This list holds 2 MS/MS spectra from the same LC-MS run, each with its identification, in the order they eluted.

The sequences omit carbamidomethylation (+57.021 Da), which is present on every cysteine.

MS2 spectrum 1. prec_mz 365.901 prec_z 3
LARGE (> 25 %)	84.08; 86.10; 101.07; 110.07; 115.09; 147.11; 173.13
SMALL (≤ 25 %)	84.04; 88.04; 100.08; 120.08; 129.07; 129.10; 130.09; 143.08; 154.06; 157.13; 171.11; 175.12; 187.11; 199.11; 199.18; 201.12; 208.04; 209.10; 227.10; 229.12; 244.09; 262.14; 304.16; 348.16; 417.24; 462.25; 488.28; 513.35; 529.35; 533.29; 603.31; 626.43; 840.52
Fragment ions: y1+ (147.11), y4+ (513.35), y5+ (626.43), b2+ (143.08), y1-H2O+ (129.10), y1-NH3+ (130.09), a2+ (115.09), imm. K-NH3 (84.08), imm. L/I (86.10), imm. D (88.04)
Candidate: AALDVLLRPK (90%)
Modifications: none

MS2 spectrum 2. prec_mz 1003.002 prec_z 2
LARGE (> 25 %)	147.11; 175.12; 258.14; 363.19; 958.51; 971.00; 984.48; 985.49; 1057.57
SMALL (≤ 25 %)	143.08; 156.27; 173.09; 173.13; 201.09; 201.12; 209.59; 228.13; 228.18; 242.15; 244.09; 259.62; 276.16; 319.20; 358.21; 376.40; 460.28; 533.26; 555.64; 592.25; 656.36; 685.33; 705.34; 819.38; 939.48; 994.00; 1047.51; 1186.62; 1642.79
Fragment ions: y1+ (147.11), y2+ (276.16), y3+ (363.19), y5+ (592.25), y6+ (705.34), y7+ (819.38), y9+ (1047.51), b9+ (958.51), b10+ (1057.57), b11+ (1186.62), b15+ (1642.79), y2-H2O+ (258.14), a2+ (228.18), prec-CH4SO++ (971.00), prec-H2O++ (994.00), int. TV-CO (173.13), int. TV (201.12), int. IN (228.13), int. GAI (242.15), int. EN (244.09)
Candidate: RVM[Oxidation]GAINTVVENLNDSEK (90%)
Modifications: oxidation on M3 | Source protein: superoxide dismutase (CYGB, A0A674GE23) | Protein's organism: Taeniopygia guttata

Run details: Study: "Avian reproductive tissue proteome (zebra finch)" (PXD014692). The sample was prepared from Taeniopygia guttata. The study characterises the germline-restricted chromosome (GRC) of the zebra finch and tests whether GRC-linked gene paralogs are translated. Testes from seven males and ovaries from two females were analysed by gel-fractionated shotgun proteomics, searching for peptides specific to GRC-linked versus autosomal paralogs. The sample: run type: fraction series; extract: RIPA buffer protein extract, SDS-PAGE in-gel tryptic digest. Proteolysis: trypsin. Mass spectrometer Q Exactive, fragmentation HCD.